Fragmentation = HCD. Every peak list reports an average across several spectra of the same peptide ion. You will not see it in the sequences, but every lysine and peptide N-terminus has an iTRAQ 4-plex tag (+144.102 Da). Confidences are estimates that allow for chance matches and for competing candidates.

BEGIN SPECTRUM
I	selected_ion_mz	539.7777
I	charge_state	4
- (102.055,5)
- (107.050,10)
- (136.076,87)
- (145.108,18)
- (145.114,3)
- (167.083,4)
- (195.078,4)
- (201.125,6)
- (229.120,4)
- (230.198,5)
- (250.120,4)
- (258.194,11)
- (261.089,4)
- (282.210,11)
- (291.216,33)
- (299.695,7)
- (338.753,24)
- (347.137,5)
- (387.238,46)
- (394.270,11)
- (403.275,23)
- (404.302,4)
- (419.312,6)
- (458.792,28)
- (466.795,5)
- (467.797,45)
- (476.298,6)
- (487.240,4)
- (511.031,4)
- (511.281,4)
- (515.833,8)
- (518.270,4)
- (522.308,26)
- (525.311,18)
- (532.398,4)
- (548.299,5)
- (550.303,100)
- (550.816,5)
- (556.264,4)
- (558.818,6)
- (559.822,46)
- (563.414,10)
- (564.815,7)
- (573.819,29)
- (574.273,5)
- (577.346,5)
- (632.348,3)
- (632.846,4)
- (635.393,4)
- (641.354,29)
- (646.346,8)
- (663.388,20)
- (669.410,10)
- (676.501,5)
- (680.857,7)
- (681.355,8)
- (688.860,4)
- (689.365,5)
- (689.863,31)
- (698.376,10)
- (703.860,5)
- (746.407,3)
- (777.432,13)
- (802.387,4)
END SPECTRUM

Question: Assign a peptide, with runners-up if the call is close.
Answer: IEYINYS(+79.97)DEEIKK
Confidence: 99%
Other candidates: none

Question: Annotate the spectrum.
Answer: 102.055 [imm(E)], 136.076 [imm(Y)], 145.108 [whole tag], 230.198 [a1], 258.194 [b1], 282.210 [y2 2+], 291.216 [y1], 338.753 [y3 2+], 387.238 [b2], 394.270 [y4-H2O 2+], 403.275 [y4 2+], 458.792 [y5-H2O 2+], 467.797 [y5 2+], 522.308 [a3], 525.311 [y6 2+], 550.303 [b3], 559.822 [y7-H3PO4 2+], 563.414 [y2], 635.393 [a4], 641.354 [y8-H3PO4 2+], 663.388 [b4], 676.501 [y3], 698.376 [y9-H3PO4 2+], 777.432 [b5]

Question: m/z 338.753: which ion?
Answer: m/z: 338.753 | Ion: y3 2+ | Description: the last 3 residues (IKK), charge 2+